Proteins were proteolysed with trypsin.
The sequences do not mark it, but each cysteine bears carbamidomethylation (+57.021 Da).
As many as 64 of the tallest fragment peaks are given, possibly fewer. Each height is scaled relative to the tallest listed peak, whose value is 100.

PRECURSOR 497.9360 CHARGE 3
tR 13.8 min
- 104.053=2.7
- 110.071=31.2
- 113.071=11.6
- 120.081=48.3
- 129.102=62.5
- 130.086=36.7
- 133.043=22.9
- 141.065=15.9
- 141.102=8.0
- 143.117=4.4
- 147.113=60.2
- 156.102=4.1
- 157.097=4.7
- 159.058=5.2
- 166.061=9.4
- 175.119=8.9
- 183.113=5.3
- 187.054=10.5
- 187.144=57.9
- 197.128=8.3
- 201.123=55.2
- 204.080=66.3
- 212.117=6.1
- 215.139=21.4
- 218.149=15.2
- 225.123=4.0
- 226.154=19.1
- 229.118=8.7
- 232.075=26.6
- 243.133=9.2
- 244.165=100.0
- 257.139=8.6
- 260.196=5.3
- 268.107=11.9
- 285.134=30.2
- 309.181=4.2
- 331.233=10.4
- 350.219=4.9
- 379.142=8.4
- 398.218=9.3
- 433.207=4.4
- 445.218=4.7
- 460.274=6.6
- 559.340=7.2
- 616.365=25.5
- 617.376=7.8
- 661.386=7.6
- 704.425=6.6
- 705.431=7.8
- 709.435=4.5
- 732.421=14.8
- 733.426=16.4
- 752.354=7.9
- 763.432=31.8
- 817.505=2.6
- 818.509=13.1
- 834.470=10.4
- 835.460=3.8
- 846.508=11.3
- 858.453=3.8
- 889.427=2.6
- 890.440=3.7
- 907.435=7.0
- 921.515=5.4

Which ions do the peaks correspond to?
147.113 is y1 +K, 244.165 is y2 +P, 858.453 is y8, 285.134 is b2 +FH, 398.218 is b3 +I, 907.435 is b8, 129.102 is y1-H2O, 130.086 is y1-NH3, 226.154 is y2-H2O, 889.427 is b8-H2O, 445.218 is b8-H2O 2+, 257.139 is a2, 350.219 is int(HIV), 110.071 is imm(H), 120.081 is imm(F)

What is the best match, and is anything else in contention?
{"FHIVHGDTLLDPK": "99%"}

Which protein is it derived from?
site-specific DNA-methyltransferase (adenine-specific) (hsdM_2, A0A238GVT7, Helicobacter pylori), residues 285 to 297.

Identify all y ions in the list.
y1, y2 and y8.

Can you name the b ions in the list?
b2, b3 and b8.